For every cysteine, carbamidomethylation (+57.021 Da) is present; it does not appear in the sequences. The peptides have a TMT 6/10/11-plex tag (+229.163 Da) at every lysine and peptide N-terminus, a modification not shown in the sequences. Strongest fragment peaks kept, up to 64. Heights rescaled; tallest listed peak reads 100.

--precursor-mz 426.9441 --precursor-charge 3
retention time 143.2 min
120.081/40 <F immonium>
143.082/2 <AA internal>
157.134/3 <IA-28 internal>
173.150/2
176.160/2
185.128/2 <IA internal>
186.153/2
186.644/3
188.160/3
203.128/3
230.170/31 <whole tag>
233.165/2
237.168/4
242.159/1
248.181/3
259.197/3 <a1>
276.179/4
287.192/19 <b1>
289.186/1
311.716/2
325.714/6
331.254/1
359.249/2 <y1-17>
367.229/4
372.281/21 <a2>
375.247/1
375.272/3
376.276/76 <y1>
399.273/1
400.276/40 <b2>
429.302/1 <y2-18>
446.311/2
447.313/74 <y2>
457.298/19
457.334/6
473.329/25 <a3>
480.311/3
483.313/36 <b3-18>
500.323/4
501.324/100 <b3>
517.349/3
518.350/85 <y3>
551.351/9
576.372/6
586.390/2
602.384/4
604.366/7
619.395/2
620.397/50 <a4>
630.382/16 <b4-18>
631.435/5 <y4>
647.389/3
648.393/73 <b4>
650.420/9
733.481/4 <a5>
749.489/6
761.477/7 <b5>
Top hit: GITFIAAK
Certainty: very high
Modifications: only the fixed ones | Molecular formula: C55[13C]8H105N11[15N]2O14 | Monoisotopic mass: 1277.8113 Da | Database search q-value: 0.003 | From protein: Cathepsin D (CTSD, P07339) | Location: 187-194 | Species: Homo sapiens

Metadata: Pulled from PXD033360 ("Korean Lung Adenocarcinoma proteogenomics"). In terms of species, the sample is from Homo sapiens. Recorded for this sample: material: lung tissue; clinical group: never-smoker lung adenocarcinoma without EGFR or ALK alteration; extract: tryptic peptides, high-pH reversed-phase fraction, global proteome; fraction: 3. The digesting enzyme was trypsin. For these measurements the instrument was Q Exactive and fragmentation was done by HCD.